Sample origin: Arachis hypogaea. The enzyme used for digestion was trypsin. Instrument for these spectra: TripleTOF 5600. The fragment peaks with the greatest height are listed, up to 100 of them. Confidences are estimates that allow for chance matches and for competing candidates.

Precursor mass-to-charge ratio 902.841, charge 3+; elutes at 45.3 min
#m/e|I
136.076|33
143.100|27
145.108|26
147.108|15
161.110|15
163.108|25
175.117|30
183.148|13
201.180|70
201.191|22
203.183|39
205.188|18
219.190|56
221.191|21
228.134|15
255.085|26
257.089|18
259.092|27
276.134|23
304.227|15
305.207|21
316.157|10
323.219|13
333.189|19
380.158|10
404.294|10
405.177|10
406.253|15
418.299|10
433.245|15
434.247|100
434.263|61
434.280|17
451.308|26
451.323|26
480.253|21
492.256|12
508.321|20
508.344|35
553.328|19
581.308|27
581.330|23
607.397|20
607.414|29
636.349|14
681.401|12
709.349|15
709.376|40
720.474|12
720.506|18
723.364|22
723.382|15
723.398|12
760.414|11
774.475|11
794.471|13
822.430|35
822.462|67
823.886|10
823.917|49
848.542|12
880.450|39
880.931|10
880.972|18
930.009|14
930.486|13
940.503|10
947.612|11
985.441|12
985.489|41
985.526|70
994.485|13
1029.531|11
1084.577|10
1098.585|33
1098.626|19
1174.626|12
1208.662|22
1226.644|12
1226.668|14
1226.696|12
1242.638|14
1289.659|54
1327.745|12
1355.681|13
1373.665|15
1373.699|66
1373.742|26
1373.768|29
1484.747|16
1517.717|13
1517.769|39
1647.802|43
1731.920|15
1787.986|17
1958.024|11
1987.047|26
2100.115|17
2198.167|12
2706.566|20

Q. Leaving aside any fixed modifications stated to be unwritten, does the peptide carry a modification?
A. Yes. To be listed: an iTRAQ 8-plex tag on the N-terminus, deamidation on N10 and an iTRAQ 8-plex tag on K18.

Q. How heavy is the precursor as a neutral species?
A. 2705.501 Da, found by subtracting 1.00728 from the m/z and multiplying the difference by 3.

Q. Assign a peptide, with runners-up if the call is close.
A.
1. [iTRAQ8plex]-EVLQREDDLN[Deamidated]EIVQLVGK[iTRAQ8plex]: confident

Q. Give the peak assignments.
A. a1 (406.25), b1 (434.26), y1 (451.32), y2 (508.34), y3 (607.41), y4 (720.51), b4 (774.48), b11(2+) (823.92), y5 (848.54), b12(2+) (880.45), b13(2+) (930.01), y6 (947.61), b14-17(2+) (985.49), b7 (1174.63), b8 (1289.66), b10 (1517.77), b14 (1987.05), b15 (2100.12)

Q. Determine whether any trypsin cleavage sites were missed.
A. Total missed: 1 (after R5).

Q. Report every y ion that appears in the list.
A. y1, y2, y3, y4, y5 and y6.